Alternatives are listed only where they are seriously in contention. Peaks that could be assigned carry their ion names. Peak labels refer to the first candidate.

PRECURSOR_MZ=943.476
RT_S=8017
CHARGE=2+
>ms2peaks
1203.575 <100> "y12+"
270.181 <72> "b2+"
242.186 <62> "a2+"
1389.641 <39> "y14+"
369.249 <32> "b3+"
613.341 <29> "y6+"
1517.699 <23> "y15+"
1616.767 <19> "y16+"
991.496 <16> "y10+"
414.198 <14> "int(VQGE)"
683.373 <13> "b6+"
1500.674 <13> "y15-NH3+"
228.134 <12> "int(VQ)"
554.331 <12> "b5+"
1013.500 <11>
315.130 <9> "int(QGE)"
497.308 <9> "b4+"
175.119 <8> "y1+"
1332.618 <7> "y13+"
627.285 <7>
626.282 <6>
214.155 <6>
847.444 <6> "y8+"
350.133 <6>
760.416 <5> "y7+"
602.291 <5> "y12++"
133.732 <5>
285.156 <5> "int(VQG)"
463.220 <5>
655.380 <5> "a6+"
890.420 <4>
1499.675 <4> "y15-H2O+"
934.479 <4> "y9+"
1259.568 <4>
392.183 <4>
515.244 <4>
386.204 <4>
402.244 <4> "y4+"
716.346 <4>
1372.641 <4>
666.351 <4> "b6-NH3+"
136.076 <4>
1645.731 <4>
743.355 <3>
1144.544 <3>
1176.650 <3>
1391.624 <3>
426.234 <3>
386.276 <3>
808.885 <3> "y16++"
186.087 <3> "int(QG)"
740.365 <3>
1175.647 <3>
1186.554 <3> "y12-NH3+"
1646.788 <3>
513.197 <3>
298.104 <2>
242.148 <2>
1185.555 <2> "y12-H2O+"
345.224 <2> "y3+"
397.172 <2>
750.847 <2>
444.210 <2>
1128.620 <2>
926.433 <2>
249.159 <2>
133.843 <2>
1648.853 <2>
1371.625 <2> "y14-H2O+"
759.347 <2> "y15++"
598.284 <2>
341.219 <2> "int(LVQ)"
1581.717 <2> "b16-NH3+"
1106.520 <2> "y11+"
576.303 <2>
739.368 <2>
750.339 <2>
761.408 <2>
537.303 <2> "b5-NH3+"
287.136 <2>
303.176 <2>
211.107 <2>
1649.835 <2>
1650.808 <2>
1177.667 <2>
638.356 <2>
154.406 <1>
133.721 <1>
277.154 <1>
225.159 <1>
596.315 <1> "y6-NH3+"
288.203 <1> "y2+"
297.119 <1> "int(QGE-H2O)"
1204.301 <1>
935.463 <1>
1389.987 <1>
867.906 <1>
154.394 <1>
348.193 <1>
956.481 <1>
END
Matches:
1. [Carbamidomethyl]-VLVQGEPDGSSFPNGGIR (confidence 60%)
2. something else (confidence 40%)
Observed mass: 1884.937 Da

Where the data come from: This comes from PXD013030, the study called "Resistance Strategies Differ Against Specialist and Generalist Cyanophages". Recorded for this sample: organism: Synechococcus; treatment: cyanophage infection. The peptides come from proteins digested with trypsin. The instrument was Q Exactive, and the fragmentation method was HCD.